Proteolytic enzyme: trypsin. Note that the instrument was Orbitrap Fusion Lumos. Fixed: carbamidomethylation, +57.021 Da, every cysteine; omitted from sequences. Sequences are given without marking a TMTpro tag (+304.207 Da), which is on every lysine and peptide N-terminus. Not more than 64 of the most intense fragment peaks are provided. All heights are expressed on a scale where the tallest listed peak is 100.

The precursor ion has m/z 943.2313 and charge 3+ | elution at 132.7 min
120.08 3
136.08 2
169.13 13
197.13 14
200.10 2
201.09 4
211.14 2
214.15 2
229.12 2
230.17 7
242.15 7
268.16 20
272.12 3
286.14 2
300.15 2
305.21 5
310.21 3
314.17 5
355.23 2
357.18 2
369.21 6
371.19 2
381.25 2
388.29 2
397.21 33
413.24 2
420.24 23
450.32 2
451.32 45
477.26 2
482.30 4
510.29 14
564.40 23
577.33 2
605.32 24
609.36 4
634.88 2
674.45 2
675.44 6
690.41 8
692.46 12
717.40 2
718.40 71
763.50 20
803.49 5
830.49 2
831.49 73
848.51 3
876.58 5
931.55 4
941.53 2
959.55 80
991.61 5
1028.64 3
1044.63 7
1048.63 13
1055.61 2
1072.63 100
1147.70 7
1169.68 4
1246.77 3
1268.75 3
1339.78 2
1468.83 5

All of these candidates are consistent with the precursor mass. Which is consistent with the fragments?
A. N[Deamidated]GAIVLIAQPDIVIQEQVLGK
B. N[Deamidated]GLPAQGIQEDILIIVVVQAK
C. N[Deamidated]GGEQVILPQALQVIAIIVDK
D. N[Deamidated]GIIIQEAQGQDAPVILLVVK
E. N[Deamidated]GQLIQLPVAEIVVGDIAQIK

Answer: E
Looking at matched b and y ions, we get 3 for A, 3 for B, 4 for C, 3 for D and 20 for E.

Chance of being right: 0.99
Assignments: b7 (1072.63) | b6 (959.55) | b5 (831.49) | b4 (718.40) | y1 (451.32) | int. PVAE (397.21) | b3 (605.32) | y2 (564.40) | b1 (420.24) | int. PVA (268.16) | y4 (763.50) | int. PV (197.13) | int. PVAEI (510.29) | y7 (1048.63) | int. PV-CO (169.13) | y3 (692.46) | a4 (690.41) | a7 (1044.63) | int. QL (242.15) | y8 (1147.70) | y3-NH3 (675.44) | tag ion (305.21) | b11 (1468.83) | int. AEI (314.17) | y6 (991.61) | a5 (803.49) | y5 (876.58) | a6 (931.55) | b8 (1169.68) | int. PVAEIV (609.36) | int. AE (201.09) | int. VGD (272.12) | y9 (1246.77) | b9 (1268.75) | int. LPV (310.21) | int. VAEI (413.24) | int. GDI (286.14) | b10 (1339.78) | b2 (477.26) | int. LPVA (381.25) | int. LP (211.14) | b7-NH3 (1055.61) | int. QLI (355.23) | a3 (577.33) | int. QL-CO (214.15) | int. DI (229.12) | int. GDIA (357.18) | int. VAE (300.15) | b6-H2O (941.53) | int. AQ (200.10) | int. VVGD (371.19) | y3-H2O (674.45)